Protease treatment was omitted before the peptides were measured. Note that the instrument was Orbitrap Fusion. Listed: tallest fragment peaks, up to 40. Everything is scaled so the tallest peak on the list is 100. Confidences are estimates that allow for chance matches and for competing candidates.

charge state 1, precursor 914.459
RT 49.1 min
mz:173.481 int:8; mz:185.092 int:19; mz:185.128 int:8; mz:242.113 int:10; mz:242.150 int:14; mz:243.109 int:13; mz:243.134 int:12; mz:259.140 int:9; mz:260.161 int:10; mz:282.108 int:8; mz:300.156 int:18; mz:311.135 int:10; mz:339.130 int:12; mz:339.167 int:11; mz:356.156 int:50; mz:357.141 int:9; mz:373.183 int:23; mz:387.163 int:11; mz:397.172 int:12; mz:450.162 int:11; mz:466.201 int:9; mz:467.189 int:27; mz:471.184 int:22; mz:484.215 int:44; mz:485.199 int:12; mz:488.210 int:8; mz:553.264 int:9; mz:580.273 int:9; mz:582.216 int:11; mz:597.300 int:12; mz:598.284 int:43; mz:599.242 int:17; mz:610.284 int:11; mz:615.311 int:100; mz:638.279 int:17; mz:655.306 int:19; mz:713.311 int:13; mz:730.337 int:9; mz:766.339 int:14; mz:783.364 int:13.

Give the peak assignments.
260.16 (y_2); 615.31 (y_6); 730.34 (y_7); 185.13 (b_2); 300.16 (b_3); 655.31 (b_7); 783.36 (b_8); 242.15 (y_2-H2O); 597.30 (y_6-H2O); 598.28 (y_6-NH3); 713.31 (y_7-NH3); 638.28 (b_7-NH3); 766.34 (b_8-NH3); 242.11 (PSG internal); 356.16 (PSGN internal); 357.14 (DPSG internal); 387.16 (SGNQ internal); 484.22 (PSGNQ internal)

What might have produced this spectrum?
ALDPSGNQL
Probability: 98%

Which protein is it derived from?
Semaphorin-5B (SEMA5B, Q9P283), residues 130 to 138.

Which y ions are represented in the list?
y2, y6 and y7.

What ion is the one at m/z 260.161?
Ion: y_2. m/z: 260.161. Corresponds to the last 2 residues (QL), charge 1+.